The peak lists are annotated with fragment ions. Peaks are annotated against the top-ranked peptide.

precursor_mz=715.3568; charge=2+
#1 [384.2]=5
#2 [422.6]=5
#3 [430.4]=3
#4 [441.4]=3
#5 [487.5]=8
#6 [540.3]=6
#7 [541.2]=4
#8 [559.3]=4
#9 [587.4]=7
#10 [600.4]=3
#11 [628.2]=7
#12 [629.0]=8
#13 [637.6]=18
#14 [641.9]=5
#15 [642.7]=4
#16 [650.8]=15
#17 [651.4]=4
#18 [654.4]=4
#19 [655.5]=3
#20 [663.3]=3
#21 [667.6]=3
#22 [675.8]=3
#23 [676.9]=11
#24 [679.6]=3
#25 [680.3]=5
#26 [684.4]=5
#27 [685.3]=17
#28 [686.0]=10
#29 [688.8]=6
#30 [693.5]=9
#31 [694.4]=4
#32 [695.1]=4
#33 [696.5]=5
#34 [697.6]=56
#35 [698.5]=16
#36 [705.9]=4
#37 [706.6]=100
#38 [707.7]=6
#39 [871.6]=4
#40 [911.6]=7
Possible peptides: no confident match
Measured neutral mass: 1428.699 Da

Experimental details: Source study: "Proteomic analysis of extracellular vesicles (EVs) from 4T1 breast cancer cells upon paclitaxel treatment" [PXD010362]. The analysed material came from Mus musculus. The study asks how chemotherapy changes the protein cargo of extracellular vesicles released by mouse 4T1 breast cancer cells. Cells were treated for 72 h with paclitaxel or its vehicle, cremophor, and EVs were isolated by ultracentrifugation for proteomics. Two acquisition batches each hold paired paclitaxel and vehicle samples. Conditions of this sample: strain: 4T1; material: extracellular vesicles; treatment: vehicle (cremophor); time: 72 h; medium: EV-depleted medium with 5% FBS. MS used: LTQ Orbitrap Elite. Fragment tolerance: 0.5 m/z.